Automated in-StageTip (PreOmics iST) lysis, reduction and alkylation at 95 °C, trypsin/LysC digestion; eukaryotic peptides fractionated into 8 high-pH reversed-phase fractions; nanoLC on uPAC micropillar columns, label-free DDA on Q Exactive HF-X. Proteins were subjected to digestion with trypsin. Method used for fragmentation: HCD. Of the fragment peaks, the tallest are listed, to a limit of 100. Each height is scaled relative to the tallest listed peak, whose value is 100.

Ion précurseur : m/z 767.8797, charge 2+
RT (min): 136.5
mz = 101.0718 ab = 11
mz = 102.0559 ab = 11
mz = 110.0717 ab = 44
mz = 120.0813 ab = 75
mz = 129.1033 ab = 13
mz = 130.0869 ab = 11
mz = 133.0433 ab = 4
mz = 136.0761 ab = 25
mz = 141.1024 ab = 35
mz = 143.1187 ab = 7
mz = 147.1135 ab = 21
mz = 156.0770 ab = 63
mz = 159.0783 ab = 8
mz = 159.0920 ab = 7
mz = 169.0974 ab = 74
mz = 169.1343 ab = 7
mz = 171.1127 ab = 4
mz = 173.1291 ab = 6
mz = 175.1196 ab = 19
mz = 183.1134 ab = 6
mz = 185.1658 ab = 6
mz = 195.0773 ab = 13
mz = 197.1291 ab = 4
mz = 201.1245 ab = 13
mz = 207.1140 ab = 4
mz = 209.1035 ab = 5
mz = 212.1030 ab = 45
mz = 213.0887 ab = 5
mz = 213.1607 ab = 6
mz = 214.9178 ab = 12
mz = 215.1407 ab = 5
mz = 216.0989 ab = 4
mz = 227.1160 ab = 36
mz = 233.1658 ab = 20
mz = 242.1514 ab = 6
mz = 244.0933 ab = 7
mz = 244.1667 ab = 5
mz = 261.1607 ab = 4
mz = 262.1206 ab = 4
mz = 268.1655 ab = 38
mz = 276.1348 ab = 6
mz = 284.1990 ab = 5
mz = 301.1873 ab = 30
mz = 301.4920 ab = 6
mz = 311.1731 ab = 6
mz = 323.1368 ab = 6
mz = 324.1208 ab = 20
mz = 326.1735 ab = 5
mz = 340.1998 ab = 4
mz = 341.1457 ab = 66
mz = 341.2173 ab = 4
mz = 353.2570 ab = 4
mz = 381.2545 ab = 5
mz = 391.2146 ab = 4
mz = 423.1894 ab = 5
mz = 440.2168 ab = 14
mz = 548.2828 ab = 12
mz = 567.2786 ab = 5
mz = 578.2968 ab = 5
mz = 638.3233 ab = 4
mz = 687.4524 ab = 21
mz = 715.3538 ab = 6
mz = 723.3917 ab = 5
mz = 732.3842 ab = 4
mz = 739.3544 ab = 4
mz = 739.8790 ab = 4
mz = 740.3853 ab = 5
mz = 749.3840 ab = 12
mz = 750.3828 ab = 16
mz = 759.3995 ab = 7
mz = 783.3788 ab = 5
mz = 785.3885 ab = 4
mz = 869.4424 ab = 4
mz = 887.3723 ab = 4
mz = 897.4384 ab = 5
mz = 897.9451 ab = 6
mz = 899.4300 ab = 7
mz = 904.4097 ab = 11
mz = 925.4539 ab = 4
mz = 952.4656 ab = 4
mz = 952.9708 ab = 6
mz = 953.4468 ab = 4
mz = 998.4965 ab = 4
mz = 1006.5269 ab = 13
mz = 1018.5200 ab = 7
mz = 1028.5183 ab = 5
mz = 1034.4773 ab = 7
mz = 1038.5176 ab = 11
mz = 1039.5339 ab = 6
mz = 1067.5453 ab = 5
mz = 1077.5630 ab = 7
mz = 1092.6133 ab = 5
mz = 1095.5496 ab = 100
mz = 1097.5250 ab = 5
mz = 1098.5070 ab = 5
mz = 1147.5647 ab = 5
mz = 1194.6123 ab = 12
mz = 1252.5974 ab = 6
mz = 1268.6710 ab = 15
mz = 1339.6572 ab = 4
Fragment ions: 102.06 [imm E], 120.08 [imm F], 129.10 [y1-H2O], 130.09 [y1-NH3], 147.11 [y1], 195.08 [b2-NH3], 212.10 [b2], 311.17 [int. PVN], 323.14 [b3-H2O], 324.12 [b3-NH3], 326.17 [int. PEV], 341.15 [b3], 423.19 [b4-NH3], 440.22 [b4], 548.28 [y9++], 567.28 [y4], 638.32 [y5], 750.38 [b7], 785.39 [y6], 897.44 [b8], 899.43 [y7], 998.50 [y8], 1095.55 [y9], 1194.61 [y10]
Matches: {"NPEVPVNFAE[Carbamidomethyl]FSK": "moderate, 70%", "other": "very weak, 30%"}